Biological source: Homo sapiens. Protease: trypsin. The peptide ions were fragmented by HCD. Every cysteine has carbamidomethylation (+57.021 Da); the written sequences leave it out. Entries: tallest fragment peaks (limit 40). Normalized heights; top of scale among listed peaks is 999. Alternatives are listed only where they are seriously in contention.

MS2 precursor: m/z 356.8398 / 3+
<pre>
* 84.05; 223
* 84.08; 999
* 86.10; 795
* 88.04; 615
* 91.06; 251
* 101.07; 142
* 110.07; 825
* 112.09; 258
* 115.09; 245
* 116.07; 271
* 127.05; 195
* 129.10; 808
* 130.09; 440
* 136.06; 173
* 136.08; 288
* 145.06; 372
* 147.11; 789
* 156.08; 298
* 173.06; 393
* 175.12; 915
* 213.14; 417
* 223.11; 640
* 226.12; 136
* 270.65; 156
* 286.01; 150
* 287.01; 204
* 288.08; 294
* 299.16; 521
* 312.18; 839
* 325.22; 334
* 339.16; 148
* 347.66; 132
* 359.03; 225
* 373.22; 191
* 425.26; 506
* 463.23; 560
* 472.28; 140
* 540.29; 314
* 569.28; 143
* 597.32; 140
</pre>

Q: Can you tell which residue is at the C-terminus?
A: It is arginine (R).

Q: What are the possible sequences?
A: IGGEDGDIHR [0.95]

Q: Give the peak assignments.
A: 175.12 y1; 312.18 y2; 425.26 y3; 213.14 y3++; 540.29 y4; 270.65 y4++; 597.32 y5; 299.16 y5++; 288.08 internal DGD; 84.05 Imm-E-H2O; 86.10 Imm-L/I; 88.04 Imm-D; 110.07 Imm-H; 112.09 Imm-R-NH3

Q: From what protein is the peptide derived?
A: Serpin-like protein HMSD (HMSD, A8MTL9), residues 31 to 40.